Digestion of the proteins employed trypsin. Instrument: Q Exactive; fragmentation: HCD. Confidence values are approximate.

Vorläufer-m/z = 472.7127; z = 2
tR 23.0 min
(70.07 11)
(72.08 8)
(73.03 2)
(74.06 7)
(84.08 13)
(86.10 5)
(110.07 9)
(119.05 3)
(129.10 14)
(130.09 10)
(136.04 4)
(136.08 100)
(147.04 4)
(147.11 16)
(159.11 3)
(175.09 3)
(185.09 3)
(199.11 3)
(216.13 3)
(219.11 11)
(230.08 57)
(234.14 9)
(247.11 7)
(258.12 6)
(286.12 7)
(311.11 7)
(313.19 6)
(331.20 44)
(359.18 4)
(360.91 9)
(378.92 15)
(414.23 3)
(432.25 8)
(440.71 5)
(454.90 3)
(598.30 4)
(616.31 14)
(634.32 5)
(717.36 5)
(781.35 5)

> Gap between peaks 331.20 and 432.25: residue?
Delta = 101.05; match: threonine (T) (residue mass 101.05).

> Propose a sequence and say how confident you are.
YM(+15.99)W(+15.99)TPSK (high, 90%)

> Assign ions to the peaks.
[(70.07, "Imm-P"), (74.06, "Imm-T"), (84.08, "Imm-K-NH3"), (129.10, "y1-H2O"), (130.09, "y1-NH3"), (136.08, "Imm-Y"), (147.11, "y1"), (185.09, "PS internal"), (199.11, "TP internal"), (216.13, "y2-H2O"), (234.14, "y2"), (247.11, "b2-CH4SO"), (311.11, "b2"), (313.19, "y3-H2O"), (331.20, "y3"), (414.23, "y4-H2O"), (432.25, "y4"), (440.71, "precursor-CH4SO^2"), (616.31, "y5-H2O"), (634.32, "y5"), (717.36, "y6-CH4SO"), (781.35, "y6")]